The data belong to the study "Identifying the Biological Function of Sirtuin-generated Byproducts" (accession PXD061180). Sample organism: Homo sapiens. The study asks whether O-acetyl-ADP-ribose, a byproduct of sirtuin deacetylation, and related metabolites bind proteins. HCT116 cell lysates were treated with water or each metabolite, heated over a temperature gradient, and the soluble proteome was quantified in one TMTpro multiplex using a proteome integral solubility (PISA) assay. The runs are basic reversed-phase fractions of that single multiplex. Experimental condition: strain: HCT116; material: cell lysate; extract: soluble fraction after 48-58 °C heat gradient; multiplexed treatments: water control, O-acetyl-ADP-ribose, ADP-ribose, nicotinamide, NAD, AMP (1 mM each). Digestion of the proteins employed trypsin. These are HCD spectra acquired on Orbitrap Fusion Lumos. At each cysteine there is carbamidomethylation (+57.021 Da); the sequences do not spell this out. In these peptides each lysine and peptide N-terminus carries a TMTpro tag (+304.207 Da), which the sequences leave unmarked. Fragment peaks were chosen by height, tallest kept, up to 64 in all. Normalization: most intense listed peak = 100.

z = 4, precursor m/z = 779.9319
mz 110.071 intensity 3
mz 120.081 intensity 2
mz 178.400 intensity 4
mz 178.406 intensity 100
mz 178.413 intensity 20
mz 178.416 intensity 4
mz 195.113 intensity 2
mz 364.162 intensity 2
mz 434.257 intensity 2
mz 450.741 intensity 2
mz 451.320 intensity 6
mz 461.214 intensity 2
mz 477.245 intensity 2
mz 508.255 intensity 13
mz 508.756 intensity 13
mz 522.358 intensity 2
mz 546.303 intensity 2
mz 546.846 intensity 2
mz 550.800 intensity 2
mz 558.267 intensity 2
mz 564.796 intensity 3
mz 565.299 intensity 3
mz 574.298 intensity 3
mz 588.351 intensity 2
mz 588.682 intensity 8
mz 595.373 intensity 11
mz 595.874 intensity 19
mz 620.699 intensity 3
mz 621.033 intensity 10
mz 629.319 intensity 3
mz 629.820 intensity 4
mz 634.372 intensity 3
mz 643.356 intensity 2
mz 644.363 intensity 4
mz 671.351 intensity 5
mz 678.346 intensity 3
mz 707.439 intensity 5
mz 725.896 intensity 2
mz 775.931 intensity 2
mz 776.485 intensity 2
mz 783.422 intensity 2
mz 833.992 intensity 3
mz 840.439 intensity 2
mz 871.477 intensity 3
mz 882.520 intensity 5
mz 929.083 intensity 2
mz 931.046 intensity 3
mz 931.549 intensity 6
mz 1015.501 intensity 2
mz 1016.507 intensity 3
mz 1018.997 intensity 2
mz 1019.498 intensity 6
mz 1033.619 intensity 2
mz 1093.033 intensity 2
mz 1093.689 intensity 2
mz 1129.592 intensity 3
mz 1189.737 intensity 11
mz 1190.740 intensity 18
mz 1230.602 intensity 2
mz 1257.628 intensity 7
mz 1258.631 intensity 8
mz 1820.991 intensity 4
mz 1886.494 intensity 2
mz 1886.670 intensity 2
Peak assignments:
ion	m/z
y1	451.320
y7 2+	546.846
y8	1189.737
y8 2+	595.373
y13 3+	588.351
y14 3+	620.699
b1	434.257
b3	634.372
b5 2+	450.741
b6	1015.501
b6 2+	508.255
b7 2+	564.796
b8	1257.628
b8 2+	629.319
H immonium	110.071
b6 2+ isotope	508.756
b7 2+ isotope	565.299
b8 2+ isotope	629.820
b8 isotope	1258.631
Possible peptides: {"ELSHEDLEPPPEHIPPPPRPPK": "90%"}
Mods: only the fixed ones; Share of listed intensity explained: 26%; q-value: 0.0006; Observed mass: 3115.698 Da